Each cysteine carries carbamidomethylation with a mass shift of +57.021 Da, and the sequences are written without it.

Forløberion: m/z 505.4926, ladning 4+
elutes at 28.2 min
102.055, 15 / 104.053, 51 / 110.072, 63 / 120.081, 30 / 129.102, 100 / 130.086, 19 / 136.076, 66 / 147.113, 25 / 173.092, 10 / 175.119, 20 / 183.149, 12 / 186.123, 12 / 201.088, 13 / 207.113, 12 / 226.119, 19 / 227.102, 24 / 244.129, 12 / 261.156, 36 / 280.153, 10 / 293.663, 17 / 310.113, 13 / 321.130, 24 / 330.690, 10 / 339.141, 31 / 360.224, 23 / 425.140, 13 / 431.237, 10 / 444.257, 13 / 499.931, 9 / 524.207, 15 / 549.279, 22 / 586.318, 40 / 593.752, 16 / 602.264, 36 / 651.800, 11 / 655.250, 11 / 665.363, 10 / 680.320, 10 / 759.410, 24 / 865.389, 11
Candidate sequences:
1. SNHPIMVDGHDVMPEVNK (confidence 99%)
Mods: none | Formula: C85H135N25O28S2 | Monoisotopic mass: 2017.9350 Da | Cleavages seen: 9 of 17 | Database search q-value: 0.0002 | Taxon: Salmo salar | Neutral mass: 2017.941 Da
Peaks accounted for:
102.055, 15 = immonium E / 104.053, 51 = immonium M / 110.072, 63 = immonium H / 120.081, 30 = none / 129.102, 100 = y1-H2O / 130.086, 19 = y1-NH3 / 136.076, 66 = none / 147.113, 25 = y1 / 173.092, 10 = none / 175.119, 20 = none / 183.149, 12 = none / 186.123, 12 = none / 201.088, 13 = none / 207.113, 12 = none / 226.119, 19 = none / 227.102, 24 = internal PE / 244.129, 12 = y2-NH3 / 261.156, 36 = y2 / 280.153, 10 = none / 293.663, 17 = y5²⁺ / 310.113, 13 = internal DGH / 321.130, 24 = b3-H2O / 330.690, 10 = none / 339.141, 31 = b3 / 360.224, 23 = y3 / 425.140, 13 = internal DGHD / 431.237, 10 = none / 444.257, 13 = none / 499.931, 9 = none / 524.207, 15 = none / 549.279, 22 = b5 / 586.318, 40 = y5 / 593.752, 16 = b11-NH3²⁺ / 602.264, 36 = b11²⁺ / 651.800, 11 = b12²⁺ / 655.250, 11 = none / 665.363, 10 = none / 680.320, 10 = b6 / 759.410, 24 = none / 865.389, 11 = none

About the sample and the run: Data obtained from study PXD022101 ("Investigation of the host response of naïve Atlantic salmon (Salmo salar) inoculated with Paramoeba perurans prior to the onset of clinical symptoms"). Species of origin: Salmo salar. Conditions of this sample: material: blood serum. The protease used was trypsin. Run on Q Exactive, fragmented with HCD.